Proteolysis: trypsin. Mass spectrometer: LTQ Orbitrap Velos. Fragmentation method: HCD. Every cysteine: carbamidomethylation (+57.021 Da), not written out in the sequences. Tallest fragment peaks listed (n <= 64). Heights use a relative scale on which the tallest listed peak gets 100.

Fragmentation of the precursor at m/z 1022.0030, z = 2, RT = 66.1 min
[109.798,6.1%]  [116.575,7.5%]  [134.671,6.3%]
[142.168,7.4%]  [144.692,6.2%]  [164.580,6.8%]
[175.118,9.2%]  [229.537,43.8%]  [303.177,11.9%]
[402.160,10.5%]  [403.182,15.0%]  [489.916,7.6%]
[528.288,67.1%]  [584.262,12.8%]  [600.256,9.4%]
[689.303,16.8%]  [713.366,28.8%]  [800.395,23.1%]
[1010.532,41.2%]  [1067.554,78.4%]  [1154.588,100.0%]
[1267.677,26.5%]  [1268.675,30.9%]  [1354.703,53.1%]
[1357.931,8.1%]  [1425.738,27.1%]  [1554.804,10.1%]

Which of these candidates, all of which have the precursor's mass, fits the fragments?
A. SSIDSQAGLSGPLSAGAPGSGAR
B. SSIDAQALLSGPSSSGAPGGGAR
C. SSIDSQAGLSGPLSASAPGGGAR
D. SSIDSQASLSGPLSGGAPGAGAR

D (SSIDSQASLSGPLSGGAPGAGAR). Counting the matched b and y ions gives 7 for A, 3 for B, 7 for C and 13 for D.

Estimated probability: 0.99
Ion assignments: 175.118 = y1, 303.177 = y3, 402.160 = internal DSQA, 403.182 = b4, 528.288 = y6, 600.256 = b6-H2O, 689.303 = b7, 713.366 = y9, 800.395 = y10, 1010.532 = y12, 1067.554 = y13, 1154.588 = y14, 1267.677 = y15, 1268.675 = y15 iso1, 1354.703 = y16, 1425.738 = y17